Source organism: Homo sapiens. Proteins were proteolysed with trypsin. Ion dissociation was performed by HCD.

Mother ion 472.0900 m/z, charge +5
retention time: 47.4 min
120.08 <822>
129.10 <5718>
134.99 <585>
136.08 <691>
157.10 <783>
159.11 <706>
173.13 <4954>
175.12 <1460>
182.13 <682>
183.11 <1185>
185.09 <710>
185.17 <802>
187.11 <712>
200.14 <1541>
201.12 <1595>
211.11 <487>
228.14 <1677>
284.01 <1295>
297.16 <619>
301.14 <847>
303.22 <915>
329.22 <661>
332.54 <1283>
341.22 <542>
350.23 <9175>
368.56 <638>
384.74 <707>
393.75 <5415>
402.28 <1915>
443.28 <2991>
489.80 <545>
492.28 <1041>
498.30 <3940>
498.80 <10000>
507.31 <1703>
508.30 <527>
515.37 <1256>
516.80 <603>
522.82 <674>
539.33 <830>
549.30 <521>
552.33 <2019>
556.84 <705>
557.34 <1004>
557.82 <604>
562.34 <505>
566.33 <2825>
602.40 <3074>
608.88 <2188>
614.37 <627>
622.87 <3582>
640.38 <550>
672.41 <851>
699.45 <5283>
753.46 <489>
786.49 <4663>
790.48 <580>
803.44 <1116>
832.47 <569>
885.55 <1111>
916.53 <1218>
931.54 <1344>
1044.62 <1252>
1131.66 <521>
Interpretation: SLKYGKLGQGVLVQVSPSLVKR
Chance of being right: 99%
Mods: none
Calculated monoisotopic mass: 2355.4002 Da
Precursor error: +5.7 ppm
Intensity explained: 79%
Cleavages seen: 17 of 21
Protein: Exosome complex component RRP4 (EXOSC2, Q13868)
Organism: Homo sapiens
Order taken from the database: S1-L2, K6-L7, G8-G10
Matched peaks: [(175.12, "y1"), (303.22, "y2"), (402.28, "y3"), (515.37, "y4"), (602.40, "y5"), (699.45, "y6"), (350.23, "y6++"), (786.49, "y7"), (393.75, "y7++"), (885.55, "y8"), (443.28, "y8++"), (507.31, "y9++"), (556.84, "y10++"), (201.12, "b2"), (329.22, "b3"), (492.28, "b4"), (549.30, "b5"), (790.48, "b7"), (516.80, "b10++"), (1131.66, "b11"), (566.33, "b11++"), (622.87, "b12++"), (672.41, "b13++"), (341.22, "y6-H2O++"), (384.74, "y7-H2O++"), (498.30, "y9-H2O++"), (498.80, "y9-NH3++"), (183.11, "b2-H2O"), (557.82, "b11-NH3++"), (173.13, "a2"), (129.10, "int GV-CO"), (157.10, "int GV"), (159.11, "int VS-CO"), (185.09, "int SP"), (187.11, "int VS"), (200.14, "int VQ-CO"), (228.14, "int VQ"), (136.08, "imm(Y)")]